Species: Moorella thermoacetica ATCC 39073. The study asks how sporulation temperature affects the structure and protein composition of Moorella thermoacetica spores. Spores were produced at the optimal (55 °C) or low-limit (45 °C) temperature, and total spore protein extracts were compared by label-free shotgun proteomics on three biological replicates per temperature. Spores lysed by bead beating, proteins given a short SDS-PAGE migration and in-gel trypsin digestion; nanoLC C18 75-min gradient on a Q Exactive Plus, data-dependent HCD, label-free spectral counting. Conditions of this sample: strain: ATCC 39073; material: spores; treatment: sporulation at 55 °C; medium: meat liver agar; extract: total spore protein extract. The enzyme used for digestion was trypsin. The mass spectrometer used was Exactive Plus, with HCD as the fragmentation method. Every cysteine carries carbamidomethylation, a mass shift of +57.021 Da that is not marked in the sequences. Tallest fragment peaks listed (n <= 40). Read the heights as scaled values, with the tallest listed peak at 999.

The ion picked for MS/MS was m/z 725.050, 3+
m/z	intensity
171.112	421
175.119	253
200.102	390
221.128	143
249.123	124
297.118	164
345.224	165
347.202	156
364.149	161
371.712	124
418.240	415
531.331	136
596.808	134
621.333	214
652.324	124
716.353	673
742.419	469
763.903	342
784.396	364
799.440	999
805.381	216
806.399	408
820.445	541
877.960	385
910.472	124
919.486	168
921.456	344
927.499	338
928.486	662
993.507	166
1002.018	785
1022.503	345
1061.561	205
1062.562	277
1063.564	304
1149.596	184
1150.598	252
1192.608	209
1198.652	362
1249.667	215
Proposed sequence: AVFTDIGRDGTLQGPNIAATR
Confidence: high, 99%
Modifications: none
Chemical formula: C93H153N29O31
Matched intensity: 57%
Backbone bonds with an ion: 12 of 20
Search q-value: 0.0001
Order not shown by the fragments: A1-V2, G7-D9, G10-L12, P15-I17, A19-T20
Ion assignments: b2 at 171.112 | y1 at 175.119 | int(FT-CO) at 221.128 | int(FT) at 249.123 | y3 at 347.202 | int(FTD) at 364.149 | y7++ at 371.712 | y4 at 418.240 | y7 at 742.419 | y15++ at 763.903 | y8 at 799.440 | y16++ at 820.445 | y17++ at 877.960 | y9-NH3 at 910.472 | y18-H2O++ at 919.486 | y9 at 927.499 | y18++ at 928.486 | y19-NH3++ at 993.507 | y19++ at 1002.018 | y12 at 1198.652